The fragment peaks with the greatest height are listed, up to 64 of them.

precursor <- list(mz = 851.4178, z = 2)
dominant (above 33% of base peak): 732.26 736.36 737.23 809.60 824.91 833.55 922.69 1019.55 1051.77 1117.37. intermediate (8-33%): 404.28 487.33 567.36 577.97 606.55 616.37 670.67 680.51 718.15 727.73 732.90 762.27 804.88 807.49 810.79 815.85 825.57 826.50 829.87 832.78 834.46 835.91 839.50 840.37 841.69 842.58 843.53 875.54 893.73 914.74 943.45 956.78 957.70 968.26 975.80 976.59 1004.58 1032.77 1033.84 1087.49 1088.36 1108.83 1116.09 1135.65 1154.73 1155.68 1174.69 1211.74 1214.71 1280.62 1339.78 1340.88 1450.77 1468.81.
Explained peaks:
404.28 y4
567.36 y5
680.51 y6
762.27 b6-H2O
809.60 y7
810.79 y7 iso1
875.54 b7-H2O
922.69 y8
1004.58 b8-H2O
1051.77 y9
1135.65 b9
1214.71 y10
1280.62 b10-H2O
1450.77 b12-H2O
1468.81 b12
Best hit: EATE(cam)YEIELYGISK, very low / E(cam)ATEYEIELYGISK, very low / (cam)-EATEYEIELYGISK, very low

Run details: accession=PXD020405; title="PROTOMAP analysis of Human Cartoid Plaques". Sample from Homo sapiens. Digestion enzyme: trypsin. Tandem mass spectra were obtained by CID. Expect fragment mass errors of up to 0.5 m/z.